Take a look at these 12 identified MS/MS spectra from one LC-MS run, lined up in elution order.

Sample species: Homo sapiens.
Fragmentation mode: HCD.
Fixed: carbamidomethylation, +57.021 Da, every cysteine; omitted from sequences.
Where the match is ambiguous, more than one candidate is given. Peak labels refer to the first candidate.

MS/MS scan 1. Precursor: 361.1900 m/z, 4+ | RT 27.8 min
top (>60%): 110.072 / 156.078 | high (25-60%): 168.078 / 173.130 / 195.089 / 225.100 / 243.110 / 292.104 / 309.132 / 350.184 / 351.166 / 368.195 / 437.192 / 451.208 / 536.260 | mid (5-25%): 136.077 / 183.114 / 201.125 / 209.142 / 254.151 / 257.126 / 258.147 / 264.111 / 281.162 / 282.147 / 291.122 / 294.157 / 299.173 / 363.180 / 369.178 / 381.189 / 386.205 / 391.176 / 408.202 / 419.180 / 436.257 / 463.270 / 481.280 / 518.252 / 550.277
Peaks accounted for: y1 = 156.08 | y2 = 243.11 | y4 = 437.19 | y5 = 536.26 | b3 = 299.17 | b4 = 386.21 | y2-H2O = 225.10 | y4-H2O = 419.18 | y5-H2O = 518.25 | b2-H2O = 168.08 | b3-H2O = 281.16 | b3-NH3 = 282.15 | b4-H2O = 368.20 | b4-NH3 = 369.18 | b5-H2O = 481.28 | internal LS-CO = 173.13 | internal LS-H2O = 183.11 | internal GH = 195.09 | internal LS = 201.13 | internal GLS = 258.15 | internal GHV = 294.16 | internal NGH = 309.13 | internal VGHS = 381.19 | internal VNGH = 408.20 | immonium H = 110.07
Suggested sequence: QGLSLVNGHVGHSH - fairly confident, 90%

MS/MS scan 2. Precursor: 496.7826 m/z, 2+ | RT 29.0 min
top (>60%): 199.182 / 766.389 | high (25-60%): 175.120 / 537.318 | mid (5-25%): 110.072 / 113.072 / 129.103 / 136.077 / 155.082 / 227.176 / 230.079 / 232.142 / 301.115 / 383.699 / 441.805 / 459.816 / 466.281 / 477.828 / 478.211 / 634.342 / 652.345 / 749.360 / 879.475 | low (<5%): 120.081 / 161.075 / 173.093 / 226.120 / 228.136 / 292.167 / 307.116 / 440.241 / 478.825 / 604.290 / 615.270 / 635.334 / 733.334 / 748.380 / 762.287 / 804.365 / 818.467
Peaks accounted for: y1 = 175.12 | y3 = 466.28 | y4 = 537.32 | y5 = 652.35 | y6 = 766.39 | y6++ = 383.70 | y7 = 879.48 | y7++ = 440.24 | b2 = 227.18 | y6-H2O = 748.38 | y6-NH3 = 749.36 | a2 = 199.18 | internal IN = 228.14 | internal ND = 230.08 | internal YK = 292.17 | internal NDA = 301.12 | immonium Y = 136.08
Suggested sequence: LINDAYKR - confident, 99%

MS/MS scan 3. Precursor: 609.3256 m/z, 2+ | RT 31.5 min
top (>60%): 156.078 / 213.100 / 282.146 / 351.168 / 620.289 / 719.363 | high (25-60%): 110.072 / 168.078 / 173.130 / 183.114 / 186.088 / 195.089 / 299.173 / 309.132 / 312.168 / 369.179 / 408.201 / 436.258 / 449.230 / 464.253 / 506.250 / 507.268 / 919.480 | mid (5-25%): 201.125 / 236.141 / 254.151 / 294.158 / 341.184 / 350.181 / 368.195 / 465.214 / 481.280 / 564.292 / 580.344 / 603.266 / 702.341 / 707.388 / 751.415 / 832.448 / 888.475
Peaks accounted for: y1 = 156.08 | y2 = 213.10 | y3 = 312.17 | y4 = 449.23 | y5 = 506.25 | y6 = 620.29 | y7 = 719.36 | y8 = 832.45 | y9 = 919.48 | b2 = 186.09 | b3 = 299.17 | y2-H2O = 195.09 | y3-H2O = 294.16 | y6-NH3 = 603.27 | y7-NH3 = 702.34 | b2-H2O = 168.08 | b3-NH3 = 282.15 | b4-H2O = 368.20 | b4-NH3 = 369.18 | b5-H2O = 481.28 | b6-H2O = 580.34 | b8-H2O = 751.42 | b9-H2O = 888.48 | internal LS-CO = 173.13 | internal LS-H2O = 183.11 | internal LS = 201.13 | internal NGH = 309.13 | internal VNGH = 408.20 | immonium H = 110.07
Suggested sequence: QGLSLVNGHVGH - confident, 99%

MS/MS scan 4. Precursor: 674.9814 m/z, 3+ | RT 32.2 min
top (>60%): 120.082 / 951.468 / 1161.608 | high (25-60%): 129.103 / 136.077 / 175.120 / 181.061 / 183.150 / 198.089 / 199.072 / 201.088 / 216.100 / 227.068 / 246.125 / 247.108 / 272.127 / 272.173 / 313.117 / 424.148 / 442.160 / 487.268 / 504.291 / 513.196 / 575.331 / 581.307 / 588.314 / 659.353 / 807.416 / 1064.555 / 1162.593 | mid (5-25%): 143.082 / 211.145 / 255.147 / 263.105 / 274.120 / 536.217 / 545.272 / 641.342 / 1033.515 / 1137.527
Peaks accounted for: y4 = 504.29 | y5 = 575.33 | y7 = 807.42 | y9 = 951.47 | y10 = 1064.56 | y11 = 1161.61 | y11++ = 581.31 | y1-H2O = 129.10 | y4-NH3 = 487.27 | y6-NH3 = 659.35 | b2-H2O = 227.07 | b4-H2O = 442.16 | b5-H2O = 513.20 | internal AAE = 272.13
Suggested sequence: EDSQAAEMPIGSMTASNRK - fairly confident, 90%

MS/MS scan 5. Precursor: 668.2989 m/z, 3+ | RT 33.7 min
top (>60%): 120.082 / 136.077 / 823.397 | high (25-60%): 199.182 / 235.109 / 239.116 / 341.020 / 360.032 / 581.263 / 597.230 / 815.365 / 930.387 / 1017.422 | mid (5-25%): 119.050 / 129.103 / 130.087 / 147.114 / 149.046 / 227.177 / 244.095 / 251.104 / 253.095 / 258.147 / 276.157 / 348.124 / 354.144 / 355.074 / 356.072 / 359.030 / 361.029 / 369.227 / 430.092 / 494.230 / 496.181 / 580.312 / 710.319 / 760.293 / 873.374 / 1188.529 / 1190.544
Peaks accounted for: y1 = 147.11 | y2 = 276.16 | y4 = 494.23 | y5 = 581.26 | y7 = 815.37 | y8 = 930.39 | y9 = 1017.42 | b2 = 227.18 | b5 = 580.31 | b7 = 823.40 | b10 = 1188.53 | y1-H2O = 129.10 | y1-NH3 = 130.09 | y2-H2O = 258.15 | a2 = 199.18 | internal FS = 235.11 | internal TH = 239.12 | internal DQ = 244.10 | internal YS = 251.10 | internal HD = 253.10 | internal SME = 348.12 | internal THD = 354.14 | internal HDQD = 496.18 | immonium F = 120.08 | immonium Y = 136.08
Suggested sequence: IITHDQDYSN(+0.98)FSSSMEK - confident, 99%

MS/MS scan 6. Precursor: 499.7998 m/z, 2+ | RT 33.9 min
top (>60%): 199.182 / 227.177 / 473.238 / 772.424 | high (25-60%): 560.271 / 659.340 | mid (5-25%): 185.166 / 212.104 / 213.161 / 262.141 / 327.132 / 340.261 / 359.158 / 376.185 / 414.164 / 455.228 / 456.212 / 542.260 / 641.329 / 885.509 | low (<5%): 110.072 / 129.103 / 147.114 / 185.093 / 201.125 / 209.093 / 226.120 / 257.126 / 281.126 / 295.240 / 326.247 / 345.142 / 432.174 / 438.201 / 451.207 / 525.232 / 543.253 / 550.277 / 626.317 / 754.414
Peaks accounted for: y1 = 147.11 | y2 = 262.14 | y3 = 376.19 | y4 = 473.24 | y5 = 560.27 | y6 = 659.34 | y7 = 772.42 | y8 = 885.51 | b2 = 227.18 | b3 = 340.26 | y1-H2O = 129.10 | y3-NH3 = 359.16 | y4-H2O = 455.23 | y4-NH3 = 456.21 | y5-H2O = 542.26 | y6-H2O = 641.33 | y7-H2O = 754.41 | a2 = 199.18 | internal SP = 185.09 | internal LV-CO = 185.17 | internal PN = 212.10 | internal LV = 213.16 | internal LLV = 326.25 | internal PND = 327.13 | internal SPND = 414.16
Suggested sequence: ILLVSPNDK - confident, 99%

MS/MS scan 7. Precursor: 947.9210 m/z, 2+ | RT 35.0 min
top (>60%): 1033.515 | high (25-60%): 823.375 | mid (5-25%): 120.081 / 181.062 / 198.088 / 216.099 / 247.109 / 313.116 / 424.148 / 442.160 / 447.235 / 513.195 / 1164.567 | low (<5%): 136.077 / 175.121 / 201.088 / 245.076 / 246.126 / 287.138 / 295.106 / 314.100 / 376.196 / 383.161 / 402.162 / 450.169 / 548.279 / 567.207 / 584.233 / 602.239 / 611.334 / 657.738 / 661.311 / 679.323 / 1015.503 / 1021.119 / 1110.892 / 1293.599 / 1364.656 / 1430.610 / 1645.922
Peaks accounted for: y1 = 175.12 | y3 = 376.20 | y4 = 447.24 | y5 = 548.28 | y6 = 679.32 | y8 = 823.38 | y10 = 1033.52 | y11 = 1164.57 | y12 = 1293.60 | y13 = 1364.66 | b2 = 245.08 | b6 = 602.24 | y6-H2O = 661.31 | y10-H2O = 1015.50 | b3-H2O = 314.10 | b4-H2O = 442.16 | b5-H2O = 513.20 | b6-H2O = 584.23 | b14-H2O = 1430.61 | internal SQ-H2O = 198.09 | internal AE = 201.09 | internal SQ = 216.10 | internal SQA = 287.14 | internal DSQA = 402.16
Suggested sequence: EDSQAAEMPIGSMTASNR - confident, 99%

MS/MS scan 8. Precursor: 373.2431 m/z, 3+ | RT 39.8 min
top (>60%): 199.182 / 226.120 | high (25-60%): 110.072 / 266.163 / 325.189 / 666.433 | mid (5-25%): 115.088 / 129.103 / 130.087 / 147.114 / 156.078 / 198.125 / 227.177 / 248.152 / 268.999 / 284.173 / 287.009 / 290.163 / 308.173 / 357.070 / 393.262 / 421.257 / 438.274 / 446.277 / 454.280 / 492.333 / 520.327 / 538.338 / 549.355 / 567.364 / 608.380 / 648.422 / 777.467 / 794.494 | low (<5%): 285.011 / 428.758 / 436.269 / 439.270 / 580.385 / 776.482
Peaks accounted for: y1 = 147.11 | y2 = 284.17 | y4 = 454.28 | y5 = 567.36 | y6 = 666.43 | y7 = 794.49 | y8++ = 446.28 | b2 = 227.18 | y1-H2O = 129.10 | y1-NH3 = 130.09 | y2-H2O = 266.16 | y4-H2O = 436.27 | y7-NH3 = 777.47 | a2 = 199.18 | internal PQ-CO = 198.13 | internal PQ = 226.12 | internal GLH = 308.17 | internal PQV = 325.19 | internal LGLH = 421.26 | internal IPQV = 438.27 | internal PQVLGL = 608.38 | immonium H = 110.07
Suggested sequence: LIPQVLGLHK - confident, 99%

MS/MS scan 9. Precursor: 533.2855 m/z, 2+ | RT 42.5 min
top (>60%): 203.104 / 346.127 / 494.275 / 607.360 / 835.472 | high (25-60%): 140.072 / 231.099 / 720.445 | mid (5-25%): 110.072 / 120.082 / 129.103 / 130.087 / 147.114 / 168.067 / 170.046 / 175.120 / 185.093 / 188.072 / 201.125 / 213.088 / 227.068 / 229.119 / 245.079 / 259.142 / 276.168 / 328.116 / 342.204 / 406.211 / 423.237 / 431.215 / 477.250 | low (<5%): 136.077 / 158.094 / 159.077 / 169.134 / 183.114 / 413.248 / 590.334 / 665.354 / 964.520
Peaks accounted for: y1 = 175.12 | y2 = 276.17 | y3 = 423.24 | y4 = 494.28 | y5 = 607.36 | y6 = 720.45 | y7 = 835.47 | y8 = 964.52 | b2 = 231.10 | b3 = 346.13 | y1-NH3 = 158.09 | y2-NH3 = 259.14 | y3-NH3 = 406.21 | y4-NH3 = 477.25 | y5-NH3 = 590.33 | b2-H2O = 213.09 | b3-H2O = 328.12 | a2 = 203.10 | internal DI-CO = 201.13 | internal ED-H2O = 227.07 | internal DI = 229.12 | internal ED = 245.08 | internal DIL = 342.20 | immonium F = 120.08
Suggested sequence: TEDILAFTR - confident, 99%

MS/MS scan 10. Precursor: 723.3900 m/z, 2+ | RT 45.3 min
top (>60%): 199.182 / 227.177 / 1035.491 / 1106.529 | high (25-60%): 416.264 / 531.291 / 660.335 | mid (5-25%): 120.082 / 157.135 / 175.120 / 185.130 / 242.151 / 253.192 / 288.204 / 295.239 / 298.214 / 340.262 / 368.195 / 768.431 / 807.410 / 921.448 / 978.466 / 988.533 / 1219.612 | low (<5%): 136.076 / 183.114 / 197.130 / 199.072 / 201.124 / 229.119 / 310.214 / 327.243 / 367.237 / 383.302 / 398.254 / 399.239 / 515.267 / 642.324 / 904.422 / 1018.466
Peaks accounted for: y1 = 175.12 | y2 = 288.20 | y3 = 416.26 | y4 = 531.29 | y5 = 660.34 | y6 = 807.41 | y7 = 921.45 | y8 = 978.47 | y9 = 1035.49 | y10 = 1106.53 | y11 = 1219.61 | b2 = 227.18 | b3 = 340.26 | y3-H2O = 398.25 | y3-NH3 = 399.24 | y5-H2O = 642.32 | y7-NH3 = 904.42 | y9-NH3 = 1018.47 | a2 = 199.18 | internal IA-CO = 157.14 | internal IA = 185.13 | internal QL = 242.15 | internal LIA = 298.21 | immonium F = 120.08
Suggested sequence: LLIAGGNFEDQLR - fairly confident, 90%

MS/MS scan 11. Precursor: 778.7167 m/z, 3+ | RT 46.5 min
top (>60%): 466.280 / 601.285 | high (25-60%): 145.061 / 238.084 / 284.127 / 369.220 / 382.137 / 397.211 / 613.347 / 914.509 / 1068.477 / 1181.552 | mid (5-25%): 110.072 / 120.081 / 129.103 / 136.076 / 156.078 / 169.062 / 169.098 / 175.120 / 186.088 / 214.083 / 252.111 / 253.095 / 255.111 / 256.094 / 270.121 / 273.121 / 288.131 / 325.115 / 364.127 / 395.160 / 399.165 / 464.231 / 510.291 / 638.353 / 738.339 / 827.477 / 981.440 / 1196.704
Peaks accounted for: y1 = 156.08 | y2 = 270.12 | y5 = 601.29 | y6 = 738.34 | y9 = 981.44 | y10 = 1068.48 | y11 = 1181.55 | b2 = 145.06 | y2-H2O = 252.11 | y2-NH3 = 253.10 | b3-H2O = 214.08 | b5-H2O = 399.17 | internal SGQ-H2O = 255.11 | internal SGQ = 273.12 | internal PAD = 284.13 | internal PADL = 397.21 | internal PADLL = 510.29 | internal PADLLQ = 638.35 | immonium H = 110.07
Suggested sequence: GSSGQPADLLQVLSAGDHPPHNH - fairly confident, 90%

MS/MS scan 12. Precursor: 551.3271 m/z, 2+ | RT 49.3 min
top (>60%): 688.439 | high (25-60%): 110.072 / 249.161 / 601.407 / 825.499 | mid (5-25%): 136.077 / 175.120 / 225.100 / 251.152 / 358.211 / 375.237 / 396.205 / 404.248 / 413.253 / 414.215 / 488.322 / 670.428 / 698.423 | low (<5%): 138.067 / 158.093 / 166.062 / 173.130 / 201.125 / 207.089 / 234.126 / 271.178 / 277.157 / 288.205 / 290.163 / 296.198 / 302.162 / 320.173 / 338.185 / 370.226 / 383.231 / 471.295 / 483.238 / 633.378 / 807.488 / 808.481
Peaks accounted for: y1 = 175.12 | y2 = 288.21 | y3 = 375.24 | y4 = 488.32 | y5 = 601.41 | y6 = 688.44 | y7 = 825.50 | y7++ = 413.25 | b2 = 277.16 | b3 = 414.22 | y1-NH3 = 158.09 | y2-NH3 = 271.18 | y3-NH3 = 358.21 | y4-NH3 = 471.30 | y6-H2O = 670.43 | y7-H2O = 807.49 | y7-H2O++ = 404.25 | b3-H2O = 396.21 | b4-H2O = 483.24 | a2 = 249.16 | internal SL-CO = 173.13 | internal SL = 201.13 | internal HS-H2O = 207.09 | internal HS = 225.10 | internal LH = 251.15 | internal LHS-H2O = 320.17 | internal LHS = 338.19 | immonium H = 110.07 | immonium Y = 136.08
Suggested sequence: YLHSLLSLR - confident, 99%